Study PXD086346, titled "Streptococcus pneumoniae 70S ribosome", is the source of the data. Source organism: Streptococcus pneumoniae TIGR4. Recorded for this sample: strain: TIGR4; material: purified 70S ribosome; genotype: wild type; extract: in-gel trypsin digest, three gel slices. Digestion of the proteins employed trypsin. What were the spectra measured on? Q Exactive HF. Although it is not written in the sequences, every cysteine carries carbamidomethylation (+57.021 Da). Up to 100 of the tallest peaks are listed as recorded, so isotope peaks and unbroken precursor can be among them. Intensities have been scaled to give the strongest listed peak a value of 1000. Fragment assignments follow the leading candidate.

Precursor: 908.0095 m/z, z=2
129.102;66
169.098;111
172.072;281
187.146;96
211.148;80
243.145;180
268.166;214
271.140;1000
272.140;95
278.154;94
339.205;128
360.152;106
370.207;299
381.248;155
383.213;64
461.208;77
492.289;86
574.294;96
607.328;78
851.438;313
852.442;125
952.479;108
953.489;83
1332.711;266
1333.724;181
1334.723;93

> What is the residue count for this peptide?
A total of 17 residues.

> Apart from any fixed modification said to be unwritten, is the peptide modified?
No reportable modification.

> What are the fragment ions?
y2 +MK at 278.154; y4 +TI at 492.289; y7 +PFD at 851.438; y8 +T at 952.479; y12 at 1332.711; b2 +NG at 172.072; b3 +V at 271.140; b4 +V at 370.207; y1-H2O at 129.102; a3 at 243.145; internal PA at 169.098; internal PAV at 268.166; internal PFD at 360.152; internal VLPA at 381.248; internal DTIM at 461.208; b3 iso1 at 272.140; y7 iso1 at 852.442; y8 iso1 at 953.489; y12 iso1 at 1333.724; y12 iso2 at 1334.723

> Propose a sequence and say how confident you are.
NGVVLPAVITPFDTIMK
How sure: 99%

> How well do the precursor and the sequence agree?
The calculated value is m/z 908.0079, and the resulting error is +1.8 ppm.

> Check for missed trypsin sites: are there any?
Missed sites: 0.

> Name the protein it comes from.
Lipoprotein (SP_1560, A0A0H2UQV5), residues 208 to 224.